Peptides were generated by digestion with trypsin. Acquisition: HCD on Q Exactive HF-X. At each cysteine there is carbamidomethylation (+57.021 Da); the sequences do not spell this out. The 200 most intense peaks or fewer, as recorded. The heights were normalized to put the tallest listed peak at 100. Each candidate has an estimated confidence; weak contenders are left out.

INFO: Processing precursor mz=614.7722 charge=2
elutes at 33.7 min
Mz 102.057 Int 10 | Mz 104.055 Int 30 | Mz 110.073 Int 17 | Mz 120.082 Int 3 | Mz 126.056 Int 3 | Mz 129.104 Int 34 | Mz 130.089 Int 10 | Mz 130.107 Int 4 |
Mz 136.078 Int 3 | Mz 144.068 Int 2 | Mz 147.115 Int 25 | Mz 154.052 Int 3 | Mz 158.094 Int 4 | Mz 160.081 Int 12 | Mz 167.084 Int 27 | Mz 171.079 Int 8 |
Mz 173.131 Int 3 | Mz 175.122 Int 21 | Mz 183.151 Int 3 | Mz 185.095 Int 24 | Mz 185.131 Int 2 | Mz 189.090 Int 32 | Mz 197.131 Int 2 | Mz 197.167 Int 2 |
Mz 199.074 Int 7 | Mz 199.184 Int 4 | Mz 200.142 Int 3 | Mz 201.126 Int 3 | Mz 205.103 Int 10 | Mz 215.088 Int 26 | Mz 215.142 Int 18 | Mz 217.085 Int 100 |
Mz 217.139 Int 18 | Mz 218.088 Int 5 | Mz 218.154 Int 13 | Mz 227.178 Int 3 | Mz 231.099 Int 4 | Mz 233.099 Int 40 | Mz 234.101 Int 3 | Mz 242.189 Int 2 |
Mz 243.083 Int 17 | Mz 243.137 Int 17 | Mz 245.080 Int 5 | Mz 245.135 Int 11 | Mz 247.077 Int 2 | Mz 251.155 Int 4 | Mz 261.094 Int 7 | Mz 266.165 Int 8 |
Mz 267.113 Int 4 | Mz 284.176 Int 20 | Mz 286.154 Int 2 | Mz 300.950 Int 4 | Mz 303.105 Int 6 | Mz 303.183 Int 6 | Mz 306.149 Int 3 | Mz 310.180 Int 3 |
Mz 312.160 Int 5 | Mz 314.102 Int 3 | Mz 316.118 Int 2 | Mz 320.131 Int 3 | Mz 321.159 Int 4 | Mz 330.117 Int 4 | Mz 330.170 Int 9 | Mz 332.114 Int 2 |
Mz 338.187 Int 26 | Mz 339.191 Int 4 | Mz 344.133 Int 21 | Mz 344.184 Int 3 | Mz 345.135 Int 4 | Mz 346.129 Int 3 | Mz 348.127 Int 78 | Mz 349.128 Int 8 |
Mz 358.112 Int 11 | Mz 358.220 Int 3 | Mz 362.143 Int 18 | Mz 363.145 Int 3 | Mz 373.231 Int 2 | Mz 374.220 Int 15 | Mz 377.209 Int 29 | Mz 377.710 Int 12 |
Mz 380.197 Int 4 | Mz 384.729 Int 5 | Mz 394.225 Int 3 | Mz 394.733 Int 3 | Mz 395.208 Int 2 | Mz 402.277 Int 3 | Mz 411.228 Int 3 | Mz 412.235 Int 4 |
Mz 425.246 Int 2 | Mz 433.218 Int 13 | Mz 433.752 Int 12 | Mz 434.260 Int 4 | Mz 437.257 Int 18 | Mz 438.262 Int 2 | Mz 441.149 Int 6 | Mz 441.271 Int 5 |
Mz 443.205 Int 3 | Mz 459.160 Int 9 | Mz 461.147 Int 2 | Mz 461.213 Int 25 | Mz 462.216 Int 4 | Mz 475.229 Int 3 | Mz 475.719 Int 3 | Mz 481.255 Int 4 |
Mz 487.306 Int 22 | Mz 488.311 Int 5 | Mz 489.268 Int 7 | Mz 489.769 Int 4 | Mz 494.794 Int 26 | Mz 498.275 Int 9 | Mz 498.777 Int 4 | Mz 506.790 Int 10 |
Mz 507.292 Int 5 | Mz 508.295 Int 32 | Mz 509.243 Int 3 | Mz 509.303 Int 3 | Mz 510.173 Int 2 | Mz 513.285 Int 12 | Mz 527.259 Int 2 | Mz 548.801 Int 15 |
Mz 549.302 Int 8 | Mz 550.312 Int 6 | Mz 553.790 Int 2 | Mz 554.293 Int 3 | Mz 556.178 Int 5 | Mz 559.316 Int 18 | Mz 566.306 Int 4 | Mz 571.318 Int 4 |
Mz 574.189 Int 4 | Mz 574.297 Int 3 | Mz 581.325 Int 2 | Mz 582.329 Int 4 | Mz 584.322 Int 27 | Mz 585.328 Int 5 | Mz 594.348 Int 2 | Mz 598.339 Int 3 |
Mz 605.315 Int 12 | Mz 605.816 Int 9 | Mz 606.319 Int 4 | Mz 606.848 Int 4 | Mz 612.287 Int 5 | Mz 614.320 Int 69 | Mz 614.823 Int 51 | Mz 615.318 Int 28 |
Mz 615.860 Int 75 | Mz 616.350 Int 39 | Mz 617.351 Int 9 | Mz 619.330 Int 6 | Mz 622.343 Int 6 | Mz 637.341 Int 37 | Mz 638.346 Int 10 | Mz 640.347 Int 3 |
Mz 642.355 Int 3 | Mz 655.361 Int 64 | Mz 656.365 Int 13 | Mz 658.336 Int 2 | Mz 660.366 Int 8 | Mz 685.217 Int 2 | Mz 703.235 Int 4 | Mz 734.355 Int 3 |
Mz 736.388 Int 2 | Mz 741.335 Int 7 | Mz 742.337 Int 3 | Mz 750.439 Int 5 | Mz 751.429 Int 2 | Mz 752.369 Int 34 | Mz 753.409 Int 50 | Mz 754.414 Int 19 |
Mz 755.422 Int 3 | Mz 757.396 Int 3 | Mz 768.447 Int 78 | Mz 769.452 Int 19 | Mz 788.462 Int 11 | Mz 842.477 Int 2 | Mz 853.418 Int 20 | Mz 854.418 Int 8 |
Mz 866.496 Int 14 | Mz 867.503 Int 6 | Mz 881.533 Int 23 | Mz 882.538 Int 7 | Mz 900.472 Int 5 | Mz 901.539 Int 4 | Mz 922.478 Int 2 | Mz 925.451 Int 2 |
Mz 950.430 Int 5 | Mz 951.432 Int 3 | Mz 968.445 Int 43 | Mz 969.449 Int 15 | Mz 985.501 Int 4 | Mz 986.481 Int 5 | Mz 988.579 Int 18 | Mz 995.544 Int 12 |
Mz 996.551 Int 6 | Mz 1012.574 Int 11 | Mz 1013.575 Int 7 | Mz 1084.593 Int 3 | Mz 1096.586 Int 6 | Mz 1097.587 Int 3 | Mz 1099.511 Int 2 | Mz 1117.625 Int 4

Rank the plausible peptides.
EMDTDEAVYR
Est. probability: 99%

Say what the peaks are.
348.127	a3
968.445	y8
233.099	a2
637.341	y5
752.369	y6
508.295	y4
104.055	imm M
338.187	y2
175.122	y1
853.418	y7
437.257	y3
243.083	b2-H2O
969.449	y8 13C
358.112	b3-H2O
638.346	y5 13C
102.057	a1
459.160	b4-H2O
349.128	a3 13C
854.418	y7 13C
261.094	b2
619.330	y5-H2O
950.430	y8-H2O
574.189	b5-H2O
339.191	y2 13C
158.094	y1-NH3
703.235	b6-H2O
321.159	y2-NH3
314.102	DTD-H2O internal
475.719	y8-H2O^2+
509.303	y4 13C
346.129	TDE internal
734.355	y6-H2O
234.101	a2 13C
951.432	y8-H2O 13C
136.078	imm Y
438.262	y3 13C
332.114	DTD internal
316.118	DEA internal
Probably mixed in: SEMIIAATQHK [z=2] - y1 147.115, b2 217.085, y2 284.176, y3 412.235, b4 461.213, y4 513.285, b5 574.297, y5 584.322, y6 655.361, y7 768.447, y8 881.533, y9 1012.574